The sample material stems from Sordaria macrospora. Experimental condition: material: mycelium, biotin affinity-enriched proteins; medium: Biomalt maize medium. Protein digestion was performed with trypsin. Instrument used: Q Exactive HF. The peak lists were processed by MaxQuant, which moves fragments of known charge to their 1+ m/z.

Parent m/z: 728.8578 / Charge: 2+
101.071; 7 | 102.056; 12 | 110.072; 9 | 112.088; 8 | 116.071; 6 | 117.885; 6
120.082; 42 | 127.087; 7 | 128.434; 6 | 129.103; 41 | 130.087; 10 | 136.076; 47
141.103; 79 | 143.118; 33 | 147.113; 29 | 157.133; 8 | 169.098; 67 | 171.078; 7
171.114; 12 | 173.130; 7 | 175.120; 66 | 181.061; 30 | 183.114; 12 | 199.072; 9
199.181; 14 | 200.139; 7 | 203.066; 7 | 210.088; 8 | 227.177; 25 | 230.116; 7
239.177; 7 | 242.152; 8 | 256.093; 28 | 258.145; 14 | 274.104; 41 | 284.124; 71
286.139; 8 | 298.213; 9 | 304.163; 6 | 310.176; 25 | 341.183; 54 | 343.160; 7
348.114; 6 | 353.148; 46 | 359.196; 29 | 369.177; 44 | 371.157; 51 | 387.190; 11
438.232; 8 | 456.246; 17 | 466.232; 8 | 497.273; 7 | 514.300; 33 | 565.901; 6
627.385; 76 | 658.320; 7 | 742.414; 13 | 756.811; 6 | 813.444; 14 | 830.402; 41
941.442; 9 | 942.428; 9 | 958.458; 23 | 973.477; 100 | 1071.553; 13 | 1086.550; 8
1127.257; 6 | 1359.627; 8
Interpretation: PADSIC(+57.02)ADLPLER
Certainty: almost certain
Molecular formula: C61H101N17O22S
Share of listed intensity explained: 50%
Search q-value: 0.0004
Observed mass: 1455.701 Da
Residues the ladder does not order: P1-A2, P10-L11
Annotation: 175.120: y(1), 304.163: y(2), 514.300: y(4), 627.385: y(5), 742.414: y(6), 813.444: y(7), 973.477: y(8), 1086.550: y(9), 169.098: b(2), 284.124: b(3), 371.157: b(4), 497.273: y(4)-NH3, 353.148: b(4)-H2O, 466.232: b(5)-H2O, 141.103: a(2), 343.160: a(4), 203.066: internal-DS, 256.093: internal-ADS-H2O, 274.104: internal-ADS, 387.190: internal-ADSI, 102.056: imm. E, 112.088: imm. R-NH3